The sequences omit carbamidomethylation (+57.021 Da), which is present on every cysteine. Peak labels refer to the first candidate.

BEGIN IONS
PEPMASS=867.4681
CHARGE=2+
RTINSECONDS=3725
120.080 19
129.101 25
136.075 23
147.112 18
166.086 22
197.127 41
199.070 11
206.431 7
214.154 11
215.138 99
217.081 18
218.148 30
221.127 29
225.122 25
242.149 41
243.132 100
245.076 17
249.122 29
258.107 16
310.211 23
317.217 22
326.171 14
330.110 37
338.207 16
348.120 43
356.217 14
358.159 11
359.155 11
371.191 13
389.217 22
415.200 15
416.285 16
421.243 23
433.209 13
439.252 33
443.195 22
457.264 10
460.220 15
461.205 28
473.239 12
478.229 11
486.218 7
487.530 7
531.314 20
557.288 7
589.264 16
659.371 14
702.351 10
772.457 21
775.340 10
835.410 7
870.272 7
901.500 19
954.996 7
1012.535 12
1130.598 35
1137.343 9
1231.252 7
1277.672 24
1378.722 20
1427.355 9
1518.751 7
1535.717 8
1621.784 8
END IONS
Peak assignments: 147.112: y1+ +K, 218.148: y2+ +A, 317.217: y3+ +V, 416.285: y4+ +V, 531.314: y5+ +D, 659.371: y6+ +Q, 772.457: y7+ +L, 901.500: y8+ +E, 1130.598: y10+ +TQ, 1277.672: y11+ +F, 1378.722: y12+ +T, 243.132: b2+ +Q(deam)L, 356.217: b3+ +I, 457.264: b4+ +T, 129.101: y1-H2O+, 1012.535: y9-NH3+, 557.288: y10-NH3++, 225.122: b2-H2O+, 338.207: b3-H2O+, 439.252: b4-H2O+, 215.138: a2+, 214.154: internal LQ-CO, 221.127: internal TF-CO, 242.149: internal LQ, 249.122: internal TF, 258.107: internal QE, 359.155: internal TQE, 371.191: internal QEL, 478.229: internal TFTQ, 486.218: internal ELQD, 120.080: Imm-F
Call: Q(deam)LITFTQELQDVVAK
Reliability: 99%
Modifications: deamidation on Q1
Molecular formula: C78H128N18O26
Calculated mass: 1732.9247 Da
Precursor error: -1.8 ppm
Share of listed intensity explained: 59%
Bond coverage: 12 of 14
Organism: Homo sapiens
Neutral mass: 1732.922 Da
Order not shown by the fragments: Q1-L2, T6-Q7

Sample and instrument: The biological material was derived from Homo sapiens. The sample was digested using trypsin. Ions fragmented via HCD.